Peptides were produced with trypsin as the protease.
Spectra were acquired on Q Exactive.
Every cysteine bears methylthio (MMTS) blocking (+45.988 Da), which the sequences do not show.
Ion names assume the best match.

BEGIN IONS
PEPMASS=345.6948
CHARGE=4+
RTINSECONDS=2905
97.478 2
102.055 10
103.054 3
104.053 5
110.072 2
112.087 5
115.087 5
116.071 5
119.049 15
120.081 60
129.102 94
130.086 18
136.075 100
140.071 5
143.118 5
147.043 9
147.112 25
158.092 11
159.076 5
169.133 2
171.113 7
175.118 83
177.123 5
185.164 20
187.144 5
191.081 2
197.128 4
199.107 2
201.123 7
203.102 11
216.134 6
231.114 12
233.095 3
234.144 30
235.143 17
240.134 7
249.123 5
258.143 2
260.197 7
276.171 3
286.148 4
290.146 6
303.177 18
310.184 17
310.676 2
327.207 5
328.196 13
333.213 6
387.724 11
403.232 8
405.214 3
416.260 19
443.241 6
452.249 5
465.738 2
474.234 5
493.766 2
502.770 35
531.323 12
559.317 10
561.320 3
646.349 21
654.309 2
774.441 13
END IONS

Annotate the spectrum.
{"175.118": "y1", "290.146": "y2", "403.232": "y3", "531.323": "y4", "646.349": "y5", "774.441": "y6", "387.724": "y6++", "452.249": "y7++", "502.770": "y8++", "559.317": "y9++", "158.092": "y1-NH3", "443.241": "y7-H2O++", "493.766": "y8-H2O++", "235.143": "a2", "102.055": "immonium E", "112.087": "immonium R-NH3", "136.075": "immonium Y"}

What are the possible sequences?
- YVITEKDKIDR - very strong